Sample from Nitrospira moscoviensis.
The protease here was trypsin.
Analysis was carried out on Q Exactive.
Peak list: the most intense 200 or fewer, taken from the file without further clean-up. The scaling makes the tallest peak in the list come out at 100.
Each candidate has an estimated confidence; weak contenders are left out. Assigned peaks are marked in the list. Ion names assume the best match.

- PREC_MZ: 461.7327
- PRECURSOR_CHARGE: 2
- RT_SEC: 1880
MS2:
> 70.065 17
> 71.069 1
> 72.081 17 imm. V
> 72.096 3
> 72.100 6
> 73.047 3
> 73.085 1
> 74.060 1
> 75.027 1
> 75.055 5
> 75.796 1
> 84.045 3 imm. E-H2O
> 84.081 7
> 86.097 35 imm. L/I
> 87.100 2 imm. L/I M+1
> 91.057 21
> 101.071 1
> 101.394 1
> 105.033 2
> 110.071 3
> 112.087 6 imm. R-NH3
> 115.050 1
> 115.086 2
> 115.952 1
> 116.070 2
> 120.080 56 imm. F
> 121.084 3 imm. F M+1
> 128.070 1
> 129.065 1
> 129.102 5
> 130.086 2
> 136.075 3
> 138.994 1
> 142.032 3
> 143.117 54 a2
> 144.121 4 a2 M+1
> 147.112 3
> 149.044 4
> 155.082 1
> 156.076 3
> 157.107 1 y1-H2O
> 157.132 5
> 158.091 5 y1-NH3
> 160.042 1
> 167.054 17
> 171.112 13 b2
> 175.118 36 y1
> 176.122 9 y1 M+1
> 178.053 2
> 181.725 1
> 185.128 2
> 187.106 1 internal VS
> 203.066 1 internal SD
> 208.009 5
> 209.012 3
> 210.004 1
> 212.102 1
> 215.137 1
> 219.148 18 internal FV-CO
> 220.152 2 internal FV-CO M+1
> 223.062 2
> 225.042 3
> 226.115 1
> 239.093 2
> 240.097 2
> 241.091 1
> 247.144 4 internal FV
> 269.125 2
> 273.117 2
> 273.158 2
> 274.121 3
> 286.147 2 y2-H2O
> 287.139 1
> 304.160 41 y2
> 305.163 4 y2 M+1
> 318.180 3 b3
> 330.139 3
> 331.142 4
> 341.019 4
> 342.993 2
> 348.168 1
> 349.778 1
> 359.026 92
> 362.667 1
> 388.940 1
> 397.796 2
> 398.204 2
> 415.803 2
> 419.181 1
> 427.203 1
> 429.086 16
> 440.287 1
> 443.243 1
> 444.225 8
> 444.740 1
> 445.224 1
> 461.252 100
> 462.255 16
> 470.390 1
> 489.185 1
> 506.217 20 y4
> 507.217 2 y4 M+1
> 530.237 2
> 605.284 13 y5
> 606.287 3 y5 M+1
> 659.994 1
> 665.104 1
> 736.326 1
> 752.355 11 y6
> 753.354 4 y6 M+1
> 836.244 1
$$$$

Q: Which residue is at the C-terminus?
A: Arginine [R].

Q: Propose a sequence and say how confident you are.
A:
- GIFVSDER | very strong, 99%

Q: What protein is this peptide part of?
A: Putative Permease, YjgP/YjgQ family (NITMOv2_1859, A0A0K2GBN2), residues 175 to 182.

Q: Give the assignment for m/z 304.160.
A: The peak at m/z 304.160 is y2: the last 2 residues (ER), charge 1+.